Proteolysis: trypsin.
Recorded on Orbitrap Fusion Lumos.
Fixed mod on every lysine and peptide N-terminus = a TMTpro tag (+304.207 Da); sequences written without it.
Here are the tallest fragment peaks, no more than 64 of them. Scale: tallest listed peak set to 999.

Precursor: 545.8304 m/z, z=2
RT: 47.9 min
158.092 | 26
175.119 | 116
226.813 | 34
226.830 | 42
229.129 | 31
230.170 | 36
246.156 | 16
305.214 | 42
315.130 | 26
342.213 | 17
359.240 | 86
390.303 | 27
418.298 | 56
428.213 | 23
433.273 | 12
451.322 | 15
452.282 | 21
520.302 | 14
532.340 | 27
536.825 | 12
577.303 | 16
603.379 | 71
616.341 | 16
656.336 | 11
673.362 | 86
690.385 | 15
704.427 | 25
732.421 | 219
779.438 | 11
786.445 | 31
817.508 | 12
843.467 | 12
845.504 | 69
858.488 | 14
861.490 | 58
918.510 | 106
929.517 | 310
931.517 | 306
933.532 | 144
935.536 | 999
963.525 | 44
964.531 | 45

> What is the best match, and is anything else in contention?
LGGAEIAR (prob. 0.99)

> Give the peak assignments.
y1-NH3 158.09
y1 175.12
y2-NH3 229.13
y2 246.16
intact tag 305.21
internal GGAE 315.13
y3-NH3 342.21
y3 359.24
a1 390.30
b1 418.30
b3 532.34
parent-H2O++ 536.83
b4 603.38
y6 616.34
y7-NH3 656.34
y7 673.36
a5 704.43
b5 732.42
a6 817.51
b6 845.50

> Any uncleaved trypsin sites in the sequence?
Zero missed sites.